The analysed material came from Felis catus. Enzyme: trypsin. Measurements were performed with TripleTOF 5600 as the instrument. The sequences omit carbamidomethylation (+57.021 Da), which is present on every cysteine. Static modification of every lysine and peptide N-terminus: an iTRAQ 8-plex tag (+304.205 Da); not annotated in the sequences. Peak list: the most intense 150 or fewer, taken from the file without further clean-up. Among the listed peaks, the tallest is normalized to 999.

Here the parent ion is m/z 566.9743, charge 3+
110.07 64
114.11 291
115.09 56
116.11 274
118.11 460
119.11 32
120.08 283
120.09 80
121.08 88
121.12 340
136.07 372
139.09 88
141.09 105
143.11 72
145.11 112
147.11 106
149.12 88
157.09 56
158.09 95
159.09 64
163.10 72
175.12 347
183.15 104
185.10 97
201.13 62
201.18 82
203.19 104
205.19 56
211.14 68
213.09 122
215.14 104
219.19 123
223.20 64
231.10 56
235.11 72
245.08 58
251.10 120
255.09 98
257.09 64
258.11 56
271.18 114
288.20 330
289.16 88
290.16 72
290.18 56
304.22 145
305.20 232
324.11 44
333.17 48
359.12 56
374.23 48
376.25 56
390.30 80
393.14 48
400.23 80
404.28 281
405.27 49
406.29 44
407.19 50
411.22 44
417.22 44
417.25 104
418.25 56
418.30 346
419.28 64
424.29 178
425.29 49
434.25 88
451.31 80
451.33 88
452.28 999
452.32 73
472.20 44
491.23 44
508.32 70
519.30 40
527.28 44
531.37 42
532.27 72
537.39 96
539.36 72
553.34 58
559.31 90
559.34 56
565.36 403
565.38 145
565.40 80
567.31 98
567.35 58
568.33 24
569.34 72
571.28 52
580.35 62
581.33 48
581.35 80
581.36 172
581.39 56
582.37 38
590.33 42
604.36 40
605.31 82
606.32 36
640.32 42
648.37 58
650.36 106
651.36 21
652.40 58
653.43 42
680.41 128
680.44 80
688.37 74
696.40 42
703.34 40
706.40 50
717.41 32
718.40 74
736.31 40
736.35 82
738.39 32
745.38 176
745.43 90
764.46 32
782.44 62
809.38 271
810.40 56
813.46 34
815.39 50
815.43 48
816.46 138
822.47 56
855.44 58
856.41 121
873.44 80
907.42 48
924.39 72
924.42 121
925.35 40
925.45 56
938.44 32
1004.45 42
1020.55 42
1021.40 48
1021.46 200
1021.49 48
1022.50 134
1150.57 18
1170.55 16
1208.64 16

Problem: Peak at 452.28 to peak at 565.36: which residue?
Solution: A difference of 113.08 is observed; it matches leucine or isoleucine (L/I), residue mass 113.08.

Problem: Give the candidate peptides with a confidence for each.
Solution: FLIPDYNDEIR
Probability: 99%

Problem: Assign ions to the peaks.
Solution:
175.12,y1
288.20,y2
417.25,y3
532.27,y4
809.38,y6
924.42,y7
1021.46,y8
452.28,b1
565.36,b2
158.09,y1-NH3
271.18,y2-NH3
400.23,y3-NH3
1004.45,y8-NH3
424.29,a1
359.12,NDE internal
472.20,NDEI internal
136.07,immonium Y
114.11,reporter ion
116.11,reporter ion
118.11,reporter ion
119.11,reporter ion
121.12,reporter ion
425.29,a1 M+1

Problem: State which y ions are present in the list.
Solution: y1, y2, y3, y4, y6, y7 and y8.

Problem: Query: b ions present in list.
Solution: b1 and b2.

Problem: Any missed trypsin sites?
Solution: Missed sites: 0.

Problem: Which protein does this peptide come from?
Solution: K Homology domain-containing protein (KHDRBS3, A0ABI7WJ40), residues 155 to 165.